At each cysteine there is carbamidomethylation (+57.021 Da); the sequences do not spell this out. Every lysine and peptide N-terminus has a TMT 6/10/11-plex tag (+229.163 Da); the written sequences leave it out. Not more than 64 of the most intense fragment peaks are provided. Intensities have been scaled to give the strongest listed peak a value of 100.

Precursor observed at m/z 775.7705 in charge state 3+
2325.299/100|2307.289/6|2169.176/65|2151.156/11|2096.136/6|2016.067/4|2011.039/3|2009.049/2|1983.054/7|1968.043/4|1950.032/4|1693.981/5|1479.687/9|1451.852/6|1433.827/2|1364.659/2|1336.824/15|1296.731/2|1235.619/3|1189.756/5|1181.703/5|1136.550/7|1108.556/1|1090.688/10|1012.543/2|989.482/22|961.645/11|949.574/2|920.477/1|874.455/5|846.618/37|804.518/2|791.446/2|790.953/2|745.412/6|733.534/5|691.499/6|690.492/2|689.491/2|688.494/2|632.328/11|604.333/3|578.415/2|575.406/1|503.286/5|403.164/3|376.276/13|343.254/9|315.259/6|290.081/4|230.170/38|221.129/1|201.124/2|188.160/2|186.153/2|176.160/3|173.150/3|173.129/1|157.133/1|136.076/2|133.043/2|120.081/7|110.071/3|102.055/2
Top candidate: LCELEDFVEDLKK
P(correct): 0.99
Modified residues: only the fixed ones | Chemical formula: C96[13C]12H176N19[15N]3O31S | Precursor error: -0.4 ppm | Bonds covered: 12 of 12 | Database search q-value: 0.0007 | Species: Homo sapiens | Precursor neutral mass: 2324.290 Da | Residues whose order the peaks leave open: none
Fragment annotation:
m/z 102.055: immonium E
m/z 120.081: immonium F
m/z 133.043: immonium C(cam)
m/z 230.170: tag ion
m/z 290.081: int(CE)
m/z 315.259: a1
m/z 343.254: b1
m/z 376.276: y1
m/z 403.164: int(CEL)
m/z 503.286: b2
m/z 604.333: a3
m/z 632.328: b3
m/z 733.534: y2
m/z 745.412: b4
m/z 790.953: y9^2
m/z 846.618: y3
m/z 874.455: b5
m/z 961.645: y4
m/z 989.482: b6
m/z 1090.688: y5
m/z 1108.556: a7
m/z 1136.550: b7
m/z 1189.756: y6
m/z 1235.619: b8
m/z 1336.824: y7
m/z 1364.659: b9
m/z 1451.852: y8
m/z 1479.687: b10
m/z 1693.981: y10
m/z 1950.032: b12
m/z 1983.054: y12
m/z 2325.299: p

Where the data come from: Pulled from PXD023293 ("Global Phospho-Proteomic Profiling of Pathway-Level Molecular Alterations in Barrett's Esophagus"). Organism(s): Homo sapiens. Sample details: material: esophageal biopsy; multiplexed: Barrett's esophagus, paired adjacent normal and non-Barrett's control biopsies. The peptides result from digestion with trypsin. MS/MS acquired on Q Exactive HF-X. Fragment peaks have been charge-reduced to 1+ wherever their charge could be determined.